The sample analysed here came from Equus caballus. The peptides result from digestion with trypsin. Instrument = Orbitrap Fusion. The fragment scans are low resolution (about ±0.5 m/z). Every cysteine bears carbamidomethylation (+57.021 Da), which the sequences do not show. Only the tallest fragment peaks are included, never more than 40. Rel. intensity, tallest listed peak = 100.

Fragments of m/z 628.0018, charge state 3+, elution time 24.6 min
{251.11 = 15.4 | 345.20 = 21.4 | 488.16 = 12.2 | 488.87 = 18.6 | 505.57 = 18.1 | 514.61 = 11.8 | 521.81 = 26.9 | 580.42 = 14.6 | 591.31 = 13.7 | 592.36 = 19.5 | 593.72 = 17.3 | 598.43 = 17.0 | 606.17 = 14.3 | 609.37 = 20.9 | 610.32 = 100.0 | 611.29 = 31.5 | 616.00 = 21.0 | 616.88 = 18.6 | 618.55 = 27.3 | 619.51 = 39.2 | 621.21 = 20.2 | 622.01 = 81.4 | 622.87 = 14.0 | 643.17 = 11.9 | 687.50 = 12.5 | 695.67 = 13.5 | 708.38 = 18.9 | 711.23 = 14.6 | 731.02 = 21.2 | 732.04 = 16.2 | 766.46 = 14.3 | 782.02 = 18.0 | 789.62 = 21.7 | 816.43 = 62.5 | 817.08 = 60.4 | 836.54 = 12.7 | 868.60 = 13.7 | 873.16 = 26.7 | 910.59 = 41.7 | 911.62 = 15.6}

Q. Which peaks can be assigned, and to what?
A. y6 at 687.50, y7 at 816.43, y15²⁺ at 873.16, b2 at 251.11, b5 at 580.42, b6 at 708.38, b7 at 836.54, b10²⁺ at 598.43, b15²⁺ at 868.60, prec-H2O³⁺ at 622.01

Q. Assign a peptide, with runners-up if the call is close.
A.
#1 HLSLEQKTEELEGQIK (confident, 99%)